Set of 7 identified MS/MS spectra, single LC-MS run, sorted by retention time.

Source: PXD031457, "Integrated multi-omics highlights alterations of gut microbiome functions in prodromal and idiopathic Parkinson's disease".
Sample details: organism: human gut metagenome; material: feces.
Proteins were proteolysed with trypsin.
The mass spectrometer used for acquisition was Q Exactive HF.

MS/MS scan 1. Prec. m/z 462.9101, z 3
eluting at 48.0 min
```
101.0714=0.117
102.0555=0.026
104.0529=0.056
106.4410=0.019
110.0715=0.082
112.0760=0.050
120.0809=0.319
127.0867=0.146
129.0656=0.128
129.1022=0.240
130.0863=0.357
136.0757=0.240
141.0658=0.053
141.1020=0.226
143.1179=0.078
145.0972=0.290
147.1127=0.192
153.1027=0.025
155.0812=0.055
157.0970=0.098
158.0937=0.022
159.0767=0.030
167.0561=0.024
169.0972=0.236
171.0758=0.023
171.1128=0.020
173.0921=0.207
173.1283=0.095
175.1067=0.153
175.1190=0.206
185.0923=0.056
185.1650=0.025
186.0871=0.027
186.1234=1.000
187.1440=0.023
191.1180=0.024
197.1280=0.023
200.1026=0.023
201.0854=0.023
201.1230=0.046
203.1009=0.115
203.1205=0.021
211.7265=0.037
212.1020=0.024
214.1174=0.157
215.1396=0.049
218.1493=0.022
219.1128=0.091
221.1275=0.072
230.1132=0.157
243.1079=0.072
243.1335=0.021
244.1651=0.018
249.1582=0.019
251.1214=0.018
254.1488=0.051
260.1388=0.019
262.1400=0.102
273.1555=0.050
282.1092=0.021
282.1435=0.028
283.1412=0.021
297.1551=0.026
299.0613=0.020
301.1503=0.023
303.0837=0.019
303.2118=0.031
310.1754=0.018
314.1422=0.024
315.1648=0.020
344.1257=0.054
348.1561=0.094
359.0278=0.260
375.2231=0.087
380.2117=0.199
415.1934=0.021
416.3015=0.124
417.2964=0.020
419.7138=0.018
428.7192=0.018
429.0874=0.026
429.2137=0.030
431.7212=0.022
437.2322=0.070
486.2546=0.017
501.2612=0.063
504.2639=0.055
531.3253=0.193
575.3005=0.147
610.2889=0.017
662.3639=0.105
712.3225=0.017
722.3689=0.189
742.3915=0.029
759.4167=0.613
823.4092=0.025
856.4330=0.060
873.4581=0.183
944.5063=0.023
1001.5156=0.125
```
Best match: NVTAGANPMDLKR
Conf.: secure, 99%
Fragment assignments: 186.1234 is a2; 759.4167 is y6; 175.1190 is y1; 380.2117 is y6^2; 531.3253 is y4; 873.4581 is y7; 214.1174 is b2; 230.1132 is internal-TAG; 1001.5156 is y9; 416.3015 is y3; 662.3639 is y5; 243.1079 is internal-GAN; 437.2322 is y7^2; 501.2612 is y9^2; 856.4330 is y7-17; 104.0529 is imm. M; 344.1257 is internal-PMD; 303.2118 is y2; 742.3915 is y6-17; 297.1551 is b3-18; 212.1020 is internal-TAG-18; 314.1422 is internal-AGAN; 200.1026 is internal-AGA; 301.1503 is internal-TAGA; 158.0937 is y1-17; 283.1412 is internal-ANP; 315.1648 is b3; 428.7192 is y7-17^2; 610.2889 is b7-18

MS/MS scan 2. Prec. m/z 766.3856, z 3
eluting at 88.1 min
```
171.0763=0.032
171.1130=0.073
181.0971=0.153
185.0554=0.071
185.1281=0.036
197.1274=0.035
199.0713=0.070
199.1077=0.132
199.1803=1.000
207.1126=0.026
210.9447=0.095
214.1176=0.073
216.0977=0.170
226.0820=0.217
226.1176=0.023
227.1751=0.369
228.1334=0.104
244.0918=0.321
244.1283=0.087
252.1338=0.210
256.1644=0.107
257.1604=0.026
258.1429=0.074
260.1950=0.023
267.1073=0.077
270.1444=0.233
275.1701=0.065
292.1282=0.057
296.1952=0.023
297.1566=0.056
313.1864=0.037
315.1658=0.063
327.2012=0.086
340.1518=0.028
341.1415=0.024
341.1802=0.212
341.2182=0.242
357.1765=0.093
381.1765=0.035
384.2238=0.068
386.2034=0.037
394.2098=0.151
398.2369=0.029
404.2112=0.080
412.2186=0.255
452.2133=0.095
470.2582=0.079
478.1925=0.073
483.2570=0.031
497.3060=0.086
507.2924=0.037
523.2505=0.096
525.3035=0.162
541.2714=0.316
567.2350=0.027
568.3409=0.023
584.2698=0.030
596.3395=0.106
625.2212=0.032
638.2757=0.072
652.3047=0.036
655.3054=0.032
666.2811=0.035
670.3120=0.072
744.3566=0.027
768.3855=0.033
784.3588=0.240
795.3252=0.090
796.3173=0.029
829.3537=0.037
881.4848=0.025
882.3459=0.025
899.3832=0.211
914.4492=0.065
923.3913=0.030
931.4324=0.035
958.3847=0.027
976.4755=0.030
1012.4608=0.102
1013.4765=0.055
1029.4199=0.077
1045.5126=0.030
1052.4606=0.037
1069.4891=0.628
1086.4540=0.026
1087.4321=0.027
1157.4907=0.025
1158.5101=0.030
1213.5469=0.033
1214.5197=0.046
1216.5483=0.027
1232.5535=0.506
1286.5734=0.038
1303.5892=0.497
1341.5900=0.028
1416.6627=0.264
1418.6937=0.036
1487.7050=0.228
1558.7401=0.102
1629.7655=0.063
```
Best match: IINEPTAAALAYGLDNEHEQK
Conf.: secure, 99%
Fragment assignments: 199.1803 is a2; 1069.4891 is y9; 1232.5535 is y10; 1303.5892 is y11; 227.1751 is b2; 244.0918 is internal-NE; 541.2714 is y4; 1416.6627 is y12; 412.2186 is internal-PTAAA; 341.2182 is b3; 784.3588 is y6; 270.1444 is internal-PTA; 1487.7050 is y13; 226.0820 is internal-NE-18; 341.1802 is internal-PTAA; 899.3832 is y7; 252.1338 is internal-PTA-18; 216.0977 is internal-NE-28; 525.3035 is internal-PTAAAL; 181.0971 is internal-PT-18; 199.1077 is internal-PT; 256.1644 is internal-AAL; 228.1334 is internal-IN; 1558.7401 is y14; 1012.4608 is y8; 357.1765 is internal-INE; 244.1283 is internal-TAA; 327.2012 is internal-AAAL; 404.2112 is y3; 470.2582 is b4; 267.1073 is internal-EH; 258.1429 is y2-17; 214.1176 is internal-AAA; 171.1130 is internal-GL; 670.3120 is y5; 914.4492 is y17^2; 275.1701 is y2; 315.1658 is internal-TAAA; 1629.7655 is y15; 292.1282 is internal-AYG; 1286.5734 is y11-17; 1052.4606 is y9-17; 386.2034 is y3-18; 185.1281 is internal-AL; 652.3047 is y11^2; 744.3566 is y13^2; 257.1604 is y2-18; 881.4848 is b9; 882.3459 is y7-17; 226.1176 is internal-TAA-18

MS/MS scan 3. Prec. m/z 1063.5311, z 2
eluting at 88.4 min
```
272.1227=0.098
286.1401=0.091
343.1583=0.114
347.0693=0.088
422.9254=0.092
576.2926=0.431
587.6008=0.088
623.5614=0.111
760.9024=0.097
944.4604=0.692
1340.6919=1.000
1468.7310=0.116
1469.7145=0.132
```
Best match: GVDAVDTGAPISVPVGDAC[Carbamidomethyl]LGR
Conf.: probable, 90%
Fragment assignments: 1340.6919 is y13; 944.4604 is y9; 576.2926 is y5; 1468.7310 is y15; 343.1583 is b4; 272.1227 is b3; 286.1401 is internal-VDA

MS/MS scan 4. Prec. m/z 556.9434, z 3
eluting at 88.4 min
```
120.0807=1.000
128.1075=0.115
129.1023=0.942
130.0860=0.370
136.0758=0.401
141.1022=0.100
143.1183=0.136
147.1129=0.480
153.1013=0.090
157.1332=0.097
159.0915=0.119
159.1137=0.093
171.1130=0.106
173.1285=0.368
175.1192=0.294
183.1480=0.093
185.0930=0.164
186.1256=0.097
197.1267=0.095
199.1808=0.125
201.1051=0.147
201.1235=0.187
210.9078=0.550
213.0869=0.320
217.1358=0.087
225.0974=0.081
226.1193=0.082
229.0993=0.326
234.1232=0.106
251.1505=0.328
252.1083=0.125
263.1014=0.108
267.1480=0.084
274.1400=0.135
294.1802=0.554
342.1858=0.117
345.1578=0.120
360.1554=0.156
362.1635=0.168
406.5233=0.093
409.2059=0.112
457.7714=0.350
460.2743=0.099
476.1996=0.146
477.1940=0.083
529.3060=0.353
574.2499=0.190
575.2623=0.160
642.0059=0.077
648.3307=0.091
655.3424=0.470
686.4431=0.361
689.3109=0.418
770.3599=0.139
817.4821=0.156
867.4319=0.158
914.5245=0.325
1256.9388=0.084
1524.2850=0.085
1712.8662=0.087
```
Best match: SHHNVGGLPDFVDFK
Conf.: secure, 99%
Fragment assignments: 120.0807 is imm. F; 129.1023 is y1-18; 294.1802 is y2; 147.1129 is y1; 655.3424 is y5; 689.3109 is b7; 130.0860 is y1-17; 574.2499 is internal-PDFVD; 575.2623 is b5; 867.4319 is y7; 360.1554 is internal-PDF; 476.1996 is b4; 770.3599 is y6; 345.1578 is b7^2; 409.2059 is y3; 477.1940 is internal-DFVD; 225.0974 is b2

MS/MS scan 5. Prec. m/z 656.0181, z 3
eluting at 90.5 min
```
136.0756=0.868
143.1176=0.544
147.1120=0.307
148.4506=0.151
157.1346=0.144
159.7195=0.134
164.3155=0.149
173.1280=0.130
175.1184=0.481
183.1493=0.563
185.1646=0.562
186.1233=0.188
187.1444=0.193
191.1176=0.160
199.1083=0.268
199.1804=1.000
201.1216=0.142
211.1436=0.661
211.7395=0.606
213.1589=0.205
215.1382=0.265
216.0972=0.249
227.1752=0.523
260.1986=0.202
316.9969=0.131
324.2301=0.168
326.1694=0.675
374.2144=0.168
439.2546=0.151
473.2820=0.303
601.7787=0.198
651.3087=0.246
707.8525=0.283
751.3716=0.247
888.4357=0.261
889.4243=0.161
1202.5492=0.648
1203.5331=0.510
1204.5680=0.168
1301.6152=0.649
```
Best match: ILDPLIVGQEHYDVAQR
Conf.: secure, 99%
Fragment assignments: 199.1804 is a2; 136.0756 is imm. Y; 326.1694 is internal-LDP; 211.1436 is internal-PL; 1301.6152 is y11; 1202.5492 is y10; 183.1493 is internal-PL-28; 185.1646 is internal-IV-28; 227.1752 is b2; 175.1184 is y1; 473.2820 is y4; 707.8525 is y12^2; 888.4357 is y7; 751.3716 is y6; 651.3087 is y11^2; 213.1589 is internal-IV; 601.7787 is y10^2; 324.2301 is internal-PLI; 374.2144 is y3; 439.2546 is b4

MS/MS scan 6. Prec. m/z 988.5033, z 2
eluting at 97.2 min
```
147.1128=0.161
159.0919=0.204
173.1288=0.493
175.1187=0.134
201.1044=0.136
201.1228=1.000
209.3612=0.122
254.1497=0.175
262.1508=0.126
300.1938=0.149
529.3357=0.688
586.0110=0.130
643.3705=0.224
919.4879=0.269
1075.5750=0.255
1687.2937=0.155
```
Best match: TVVWNGPM[Oxidation]GVFENPTLAK
Conf.: probable, 90%
Fragment assignments: 201.1228 is b2; 529.3357 is y5; 173.1288 is a2; 919.4879 is y8; 1075.5750 is y10; 643.3705 is y6; 159.0919 is imm. W; 147.1128 is y1; 300.1938 is b3

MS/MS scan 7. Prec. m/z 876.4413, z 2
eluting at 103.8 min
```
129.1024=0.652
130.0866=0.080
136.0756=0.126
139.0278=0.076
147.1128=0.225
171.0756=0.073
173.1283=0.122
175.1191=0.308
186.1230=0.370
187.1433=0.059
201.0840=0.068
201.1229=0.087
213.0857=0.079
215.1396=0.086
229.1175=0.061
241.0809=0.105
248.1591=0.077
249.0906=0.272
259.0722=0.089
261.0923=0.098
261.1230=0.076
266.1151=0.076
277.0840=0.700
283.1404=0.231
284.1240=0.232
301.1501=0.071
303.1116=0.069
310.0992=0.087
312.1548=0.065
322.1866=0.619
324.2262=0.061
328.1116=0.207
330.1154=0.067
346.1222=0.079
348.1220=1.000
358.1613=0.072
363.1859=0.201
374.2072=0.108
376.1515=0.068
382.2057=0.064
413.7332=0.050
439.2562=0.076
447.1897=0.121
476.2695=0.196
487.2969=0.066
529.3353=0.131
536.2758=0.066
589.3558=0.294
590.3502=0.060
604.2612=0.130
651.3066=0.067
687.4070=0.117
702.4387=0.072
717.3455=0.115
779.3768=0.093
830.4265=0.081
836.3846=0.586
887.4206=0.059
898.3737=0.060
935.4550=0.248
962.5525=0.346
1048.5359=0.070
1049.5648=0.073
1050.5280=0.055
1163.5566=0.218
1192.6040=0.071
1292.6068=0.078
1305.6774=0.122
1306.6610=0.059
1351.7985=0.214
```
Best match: M[Oxidation]EAVLDDPYILITDK
Conf.: secure, 99%
Fragment assignments: 348.1220 is b3; 277.0840 is b2; 129.1024 is y1-18; 962.5525 is y8; 589.3558 is y5; 249.0906 is a2; 284.1240 is b3-64; 147.1128 is y1; 328.1116 is internal-DDP; 363.1859 is y3; 476.2695 is y4; 136.0756 is imm. Y; 1305.6774 is y11; 447.1897 is b4; 374.2072 is internal-PYI; 259.0722 is b2-18; 130.0866 is y1-17; 213.0857 is b2-64; 702.4387 is y6; 1192.6040 is y10; 376.1515 is internal-DPY